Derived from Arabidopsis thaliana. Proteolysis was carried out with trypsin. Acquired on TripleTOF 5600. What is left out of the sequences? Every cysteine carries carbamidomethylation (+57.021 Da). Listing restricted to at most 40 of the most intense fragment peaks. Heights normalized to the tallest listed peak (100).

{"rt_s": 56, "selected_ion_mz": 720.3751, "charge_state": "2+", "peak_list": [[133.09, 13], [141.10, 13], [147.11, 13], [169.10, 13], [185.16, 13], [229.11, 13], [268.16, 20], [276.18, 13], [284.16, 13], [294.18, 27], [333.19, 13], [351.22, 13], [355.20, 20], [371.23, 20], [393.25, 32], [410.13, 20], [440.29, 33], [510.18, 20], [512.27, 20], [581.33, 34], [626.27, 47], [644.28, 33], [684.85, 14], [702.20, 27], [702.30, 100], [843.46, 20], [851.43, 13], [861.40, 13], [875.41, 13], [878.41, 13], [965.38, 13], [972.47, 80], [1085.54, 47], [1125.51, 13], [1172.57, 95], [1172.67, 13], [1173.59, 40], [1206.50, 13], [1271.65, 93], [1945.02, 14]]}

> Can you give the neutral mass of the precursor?
Using (m/z − 1.00728) × 2, the mass is 1438.736 Da.

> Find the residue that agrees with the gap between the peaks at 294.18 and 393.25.
Observed 99.07, residue mass 99.07, matched to valine (V).

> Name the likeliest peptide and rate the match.
APVSLDFETSVFK
Match probability: 99%

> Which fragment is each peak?
141.10 -> a2; 147.11 -> y1; 169.10 -> b2; 268.16 -> b3; 294.18 -> y2; 355.20 -> b4; 393.25 -> y3; 512.27 -> int(PVSLD); 581.33 -> y5; 684.85 -> y12^2; 972.47 -> y8; 1085.54 -> y9; 1172.57 -> y10; 1271.65 -> y11

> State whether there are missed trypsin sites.
Zero.